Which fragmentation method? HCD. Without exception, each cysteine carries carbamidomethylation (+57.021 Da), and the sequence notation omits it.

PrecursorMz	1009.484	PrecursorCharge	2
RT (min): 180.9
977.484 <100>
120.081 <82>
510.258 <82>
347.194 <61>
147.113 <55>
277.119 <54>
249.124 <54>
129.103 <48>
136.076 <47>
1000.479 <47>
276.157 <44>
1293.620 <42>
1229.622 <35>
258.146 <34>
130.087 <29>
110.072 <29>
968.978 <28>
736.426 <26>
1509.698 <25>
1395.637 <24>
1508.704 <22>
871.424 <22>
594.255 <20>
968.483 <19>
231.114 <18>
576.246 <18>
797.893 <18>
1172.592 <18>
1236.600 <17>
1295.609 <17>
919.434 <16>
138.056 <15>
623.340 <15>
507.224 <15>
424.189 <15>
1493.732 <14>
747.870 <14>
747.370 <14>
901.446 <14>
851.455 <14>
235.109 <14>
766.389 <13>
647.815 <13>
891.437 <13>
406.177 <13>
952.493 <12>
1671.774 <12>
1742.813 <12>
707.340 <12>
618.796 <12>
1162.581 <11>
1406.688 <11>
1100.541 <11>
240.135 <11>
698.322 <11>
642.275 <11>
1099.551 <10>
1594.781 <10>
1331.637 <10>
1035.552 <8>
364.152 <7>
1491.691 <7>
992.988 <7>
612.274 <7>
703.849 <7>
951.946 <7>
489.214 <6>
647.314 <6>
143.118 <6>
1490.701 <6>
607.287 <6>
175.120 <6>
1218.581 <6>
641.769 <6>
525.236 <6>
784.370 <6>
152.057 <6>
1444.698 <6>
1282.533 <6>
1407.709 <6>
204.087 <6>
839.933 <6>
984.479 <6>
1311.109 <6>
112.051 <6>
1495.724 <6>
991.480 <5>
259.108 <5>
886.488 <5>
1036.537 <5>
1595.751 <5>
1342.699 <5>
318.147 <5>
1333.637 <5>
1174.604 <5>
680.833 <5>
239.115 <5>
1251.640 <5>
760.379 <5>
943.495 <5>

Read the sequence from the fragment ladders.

For the precursor at m/z 1009.484 in charge state 2+, the neutral mass is 2016.953 Da.

y series (read from the C-terminus; start 19.018, water plus a proton):
y1 147.113: +128.095 = K
y2 276.157: +129.044 = E
y3 347.194: +71.037 = A
y4 510.258: +163.064 = Y
y5 623.340: +113.082 = L/I
y6 736.426: +113.086 = L/I
y7 851.455: +115.029 = D
y8 952.493: +101.038 = T
y10 1236.600: +284.107 = a mass that would fit H + M(+15.99)
y11 1293.620: +57.020 = G
y12 1406.688: +113.068 = L/I
y13 1493.732: +87.044 = S
y14 1594.781: +101.049 = T
From the final y ion to the whole peptide (MH+): 423.18 = an unread stretch

Reading from the N-terminal end, the b series starts at a proton (1.007):
b2 277.119: +276.112 = a mass that would fit E + F
b3 424.189: +147.070 = F
b4 525.236: +101.047 = T
b5 612.274: +87.038 = S
b 919.434: +307.160 = an unread stretch
b 1282.533: +363.099 = an unread stretch
b 1395.637: +113.104 = L/I
b 1508.704: +113.067 = L/I
b 1671.774: +163.070 = Y
b 1742.813: +71.039 = A
Delta (MH+ - H2O - last b): 257.14 = a mass that would fit E + K, or R + T

Between the cleavages of b 919.434 and y 1236.600, by the precursor mass: 137.07 = H
Between the cleavages of b 919.434 and y 952.493, by the precursor mass: 147.04 = M(+15.99)

These singly charged ions give only part of the sequence: [276.112]FTSLGHM(ox)TDLLYAEK. Read L as L or I.

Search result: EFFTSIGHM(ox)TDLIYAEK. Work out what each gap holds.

Gap 276.112 -> EF (276.111)
Total: 2016.950 Da calculated, 2016.953 Da from the precursor.

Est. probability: 0.99
Interpreted peaks: {"imm. H": 110.07, "imm. F": 120.08, "y(1)-H2O": 129.10, "y(1)-NH3": 130.09, "imm. Y": 136.08, "y(1)": 147.11, "int YA": 235.11, "a(2)": 249.12, "y(2)-H2O": 258.15, "b(2)-H2O": 259.11, "y(2)": 276.16, "b(2)": 277.12, "y(3)": 347.19, "int YAE": 364.15, "b(3)-H2O": 406.18, "b(3)": 424.19, "b(4)-H2O": 507.22, "y(4)": 510.26, "b(4)": 525.24, "b(5)-H2O": 594.26, "b(5)": 612.27, "y(10) 2+": 618.80, "y(5)": 623.34, "b(11) 2+": 641.77, "y(11) 2+": 647.31, "b(12) 2+": 698.32, "y(12) 2+": 703.85, "b(6)-H2O": 707.34, "y(6)": 736.43, "y(13) 2+": 747.37, "y(13) 2+ iso1": 747.87, "y(14) 2+": 797.89, "y(7)": 851.46, "y(15) 2+": 871.42, "a(8)": 891.44, "b(8)": 919.43, "y(8)": 952.49, "prec-CH4SO 2+": 977.48, "prec-H2O 2+": 1000.48, "y(9)": 1099.55, "y(10)-CH4SO": 1172.59, "y(10)-H2O": 1218.58, "y(11)-CH4SO": 1229.62, "y(10)": 1236.60, "b(11)": 1282.53, "y(11)": 1293.62, "b(12)-CH4SO": 1331.64, "y(12)-CH4SO": 1342.70, "b(12)": 1395.64, "y(12)": 1406.69, "b(13)-H2O": 1490.70, "y(13)": 1493.73, "b(13)": 1508.70, "b(13) iso1": 1509.70, "y(14)": 1594.78, "b(14)": 1671.77, "b(15)": 1742.81}